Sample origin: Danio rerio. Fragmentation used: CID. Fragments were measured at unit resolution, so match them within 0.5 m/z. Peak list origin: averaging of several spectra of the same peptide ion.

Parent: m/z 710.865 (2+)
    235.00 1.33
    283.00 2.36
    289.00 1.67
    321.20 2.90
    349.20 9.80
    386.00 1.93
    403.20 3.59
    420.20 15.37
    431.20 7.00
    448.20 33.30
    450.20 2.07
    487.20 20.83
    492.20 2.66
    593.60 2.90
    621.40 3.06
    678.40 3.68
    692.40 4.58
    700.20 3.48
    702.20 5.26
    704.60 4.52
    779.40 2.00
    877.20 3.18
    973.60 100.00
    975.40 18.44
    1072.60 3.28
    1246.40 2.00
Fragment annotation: [(321.20, "a3"), (349.20, "b3"), (420.20, "a4"), (431.20, "b4-17"), (448.20, "b4"), (487.20, "y9^2"), (492.20, "y4"), (621.40, "y5"), (692.40, "y6"), (779.40, "y7"), (973.60, "y9"), (1072.60, "y10")]
Suggested sequence: SFNVPPSAEFVAR (confidence 0.99)
PTMs: none
Molecular formula: C65H97N17O19
Calculated monoisotopic mass: 1419.7147 Da
Share of listed intensity explained: 78%
Bonds covered: 6 of 12
Order taken from the database: S1-N3, F10-R13